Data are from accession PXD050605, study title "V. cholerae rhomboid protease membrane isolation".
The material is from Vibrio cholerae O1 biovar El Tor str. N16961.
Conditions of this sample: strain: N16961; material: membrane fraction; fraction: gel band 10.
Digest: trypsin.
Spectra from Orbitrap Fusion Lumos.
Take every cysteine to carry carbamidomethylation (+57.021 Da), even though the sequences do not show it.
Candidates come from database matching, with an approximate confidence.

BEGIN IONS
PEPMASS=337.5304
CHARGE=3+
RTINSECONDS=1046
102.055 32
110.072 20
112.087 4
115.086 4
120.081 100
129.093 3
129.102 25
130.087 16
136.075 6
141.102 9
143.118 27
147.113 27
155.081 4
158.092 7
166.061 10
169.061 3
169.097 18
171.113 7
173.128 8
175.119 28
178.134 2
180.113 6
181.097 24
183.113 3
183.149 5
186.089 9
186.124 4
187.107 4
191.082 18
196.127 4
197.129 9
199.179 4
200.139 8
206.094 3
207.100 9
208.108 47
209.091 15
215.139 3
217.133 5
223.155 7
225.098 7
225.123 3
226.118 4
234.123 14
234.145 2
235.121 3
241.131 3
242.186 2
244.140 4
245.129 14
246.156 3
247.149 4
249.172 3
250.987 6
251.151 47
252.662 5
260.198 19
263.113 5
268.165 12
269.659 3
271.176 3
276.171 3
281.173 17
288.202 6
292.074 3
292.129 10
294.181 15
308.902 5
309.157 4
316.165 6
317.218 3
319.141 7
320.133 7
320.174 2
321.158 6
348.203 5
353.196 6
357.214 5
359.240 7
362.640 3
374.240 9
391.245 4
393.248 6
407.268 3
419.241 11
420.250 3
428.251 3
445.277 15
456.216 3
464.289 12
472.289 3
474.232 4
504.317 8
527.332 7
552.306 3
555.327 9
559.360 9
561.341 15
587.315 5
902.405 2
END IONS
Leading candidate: LHPAFANLK
Reliability: 99%
Modified residues: none; Explained intensity: 33%; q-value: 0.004; Residues whose order the peaks leave open: L1-H2
Fragment ions: 110.072 immonium H, 120.081 immonium F, 129.102 y1-H2O, 130.087 y1-NH3, 147.113 y1, 223.155 a2, 242.186 y2-H2O, 251.151 b2, 260.198 y2, 316.165 internal PAF, 348.203 b3, 357.214 y3-NH3, 374.240 y3, 391.245 a4, 419.241 b4, 428.251 y4-NH3, 445.277 y4